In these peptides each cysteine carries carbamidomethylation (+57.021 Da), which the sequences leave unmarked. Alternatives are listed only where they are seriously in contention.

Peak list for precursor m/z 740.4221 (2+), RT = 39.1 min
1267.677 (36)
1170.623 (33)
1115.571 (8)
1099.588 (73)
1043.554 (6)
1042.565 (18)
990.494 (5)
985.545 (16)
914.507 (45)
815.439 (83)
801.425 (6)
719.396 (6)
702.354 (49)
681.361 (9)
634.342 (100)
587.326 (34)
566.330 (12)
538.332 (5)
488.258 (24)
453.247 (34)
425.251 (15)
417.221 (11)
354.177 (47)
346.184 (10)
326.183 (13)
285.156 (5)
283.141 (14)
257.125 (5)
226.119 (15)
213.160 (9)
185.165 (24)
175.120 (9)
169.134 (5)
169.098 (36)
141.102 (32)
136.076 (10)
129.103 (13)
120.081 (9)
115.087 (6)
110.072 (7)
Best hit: LVPAGGAVLDVAAGGGR
Certainty: 99%
Calculated monoisotopic mass: 1478.8205 Da; Precursor mass error: +6.2 ppm; Matched intensity: 87%; Backbone bonds with an ion: 13 of 16; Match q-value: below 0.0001
Assigned peaks: PA-CO internal 141.102, PA internal 169.098, y1 175.120, a2 185.165, b2 213.160, PAG internal 226.119, AGGA internal 257.125, PAGG internal 283.141, GGAV internal 285.156, y4 346.184, PAGGA internal 354.177, y5 417.221, PAGGAV internal 453.247, y6 488.258, a7 538.332, b7 566.330, y7 587.326, y15++ 634.342, y8 702.354, y9 815.439, y10 914.507, y11 985.545, y12 1042.565, y13 1099.588, y14 1170.623, y15 1267.677

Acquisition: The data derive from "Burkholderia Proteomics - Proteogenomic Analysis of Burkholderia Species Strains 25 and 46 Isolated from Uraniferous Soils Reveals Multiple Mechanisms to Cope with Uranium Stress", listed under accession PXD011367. The origin of the sample is Burkholderia sp. H5.7(2011). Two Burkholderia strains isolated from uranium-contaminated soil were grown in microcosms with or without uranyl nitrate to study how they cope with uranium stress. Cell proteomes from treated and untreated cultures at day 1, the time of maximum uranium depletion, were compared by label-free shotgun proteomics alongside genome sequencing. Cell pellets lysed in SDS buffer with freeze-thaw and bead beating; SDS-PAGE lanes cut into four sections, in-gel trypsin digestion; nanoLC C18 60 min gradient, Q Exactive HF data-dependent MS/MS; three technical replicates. Digestion was done with trypsin.